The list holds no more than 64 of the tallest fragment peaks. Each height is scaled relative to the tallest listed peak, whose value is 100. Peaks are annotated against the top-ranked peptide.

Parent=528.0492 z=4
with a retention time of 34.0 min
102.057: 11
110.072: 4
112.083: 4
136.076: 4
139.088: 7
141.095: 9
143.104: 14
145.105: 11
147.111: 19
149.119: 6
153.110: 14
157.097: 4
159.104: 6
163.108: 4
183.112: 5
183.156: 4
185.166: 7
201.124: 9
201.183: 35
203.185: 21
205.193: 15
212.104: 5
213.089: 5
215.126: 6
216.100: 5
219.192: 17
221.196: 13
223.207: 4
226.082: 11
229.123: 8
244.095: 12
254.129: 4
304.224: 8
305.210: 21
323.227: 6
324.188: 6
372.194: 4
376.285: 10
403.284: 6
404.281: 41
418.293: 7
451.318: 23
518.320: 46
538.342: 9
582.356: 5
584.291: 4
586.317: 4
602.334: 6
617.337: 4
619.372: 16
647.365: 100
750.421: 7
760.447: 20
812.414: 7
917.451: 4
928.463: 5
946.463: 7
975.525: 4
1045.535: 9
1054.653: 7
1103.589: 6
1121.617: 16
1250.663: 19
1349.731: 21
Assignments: 305.21 tag ion, 376.29 a1, 404.28 b1, 451.32 y1, 518.32 b2, 538.34 y2, 619.37 a3, 647.37 b3, 750.42 y4, 760.45 b4, 1121.62 y7, 1250.66 y8, 1349.73 y9
Possible identities:
1. [iTRAQ8plex]-VNEIVETNRPDSK[iTRAQ8plex] - 99%
Monoisotopic mass: 2108.1687 Da
Intensity explained: 46%
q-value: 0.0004
Order taken from the database: T7-R9, P10-D11

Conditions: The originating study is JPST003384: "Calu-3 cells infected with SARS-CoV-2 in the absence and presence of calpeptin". The sample is from Homo sapiens. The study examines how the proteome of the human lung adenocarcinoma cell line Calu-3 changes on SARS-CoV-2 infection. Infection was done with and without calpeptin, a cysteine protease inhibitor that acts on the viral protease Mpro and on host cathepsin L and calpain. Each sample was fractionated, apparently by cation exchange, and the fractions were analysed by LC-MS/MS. Recorded for this sample: strain: Calu-3; material: cells. Proteolysis was carried out with trypsin. Measurements were performed with TripleTOF 5600 as the instrument.